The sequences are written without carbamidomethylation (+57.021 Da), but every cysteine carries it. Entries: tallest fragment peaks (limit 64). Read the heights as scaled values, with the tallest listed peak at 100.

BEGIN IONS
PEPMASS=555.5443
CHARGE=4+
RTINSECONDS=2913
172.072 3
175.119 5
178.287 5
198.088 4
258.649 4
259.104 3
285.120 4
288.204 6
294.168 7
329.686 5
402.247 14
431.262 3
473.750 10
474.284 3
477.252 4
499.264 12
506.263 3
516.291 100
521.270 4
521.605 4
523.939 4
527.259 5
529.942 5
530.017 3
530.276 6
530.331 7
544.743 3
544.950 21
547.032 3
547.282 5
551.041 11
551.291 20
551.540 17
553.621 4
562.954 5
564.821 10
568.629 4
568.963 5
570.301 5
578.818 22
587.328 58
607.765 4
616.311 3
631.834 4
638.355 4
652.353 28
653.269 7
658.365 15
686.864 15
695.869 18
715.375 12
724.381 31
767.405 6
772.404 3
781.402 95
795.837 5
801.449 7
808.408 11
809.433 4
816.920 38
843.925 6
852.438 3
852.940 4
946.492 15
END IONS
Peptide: RVFAYATHPIFSGNAANNLR
Confidence: near certain, 99%
PTMs: none; Molecular formula: C100H151N31O27; Error: +3.8 ppm; Intensity explained: 84%; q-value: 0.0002; Taxon: Escherichia coli; Observed mass: 2218.148 Da; Stretches of unproven order: R1-A4, Y5-T7, P9-I10
Assigned peaks:
ion	m/z
y1+	175.119
y2+	288.204
y3+	402.247
y4+	516.291
y4++	258.649
y5+	587.328
y5++	294.168
y6+	658.365
y6++	329.686
y7+	772.404
b4+	474.284
b7+	809.433
b8+	946.492
b8++	473.750
b10++	578.818
b11++	652.353
b12++	695.869
b13++	724.381
b14++	781.402
b14+++	521.270
b15++	816.920
b15+++	544.950
b16++	852.438
b16+++	568.629
y4-NH3+	499.264
y5-NH3+	570.301
b12-H2O++	686.864
b13-H2O++	715.375
b15-NH3++	808.408
b16-NH3++	843.925
precursor-H2O++++	551.041
precursor-NH3++++	551.291
GN internal	172.072
SGN internal	259.104
PIFSGN internal	616.311
b14+++ M+1	521.605
precursor-NH3++++ M+1	551.540
b16+++ M+1	568.963
b16++ M+1	852.940

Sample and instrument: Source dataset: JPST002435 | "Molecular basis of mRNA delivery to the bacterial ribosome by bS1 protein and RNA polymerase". Organism of origin: Escherichia coli. Digestion enzyme: trypsin. Data were collected with HCD fragmentation on Orbitrap Fusion Lumos.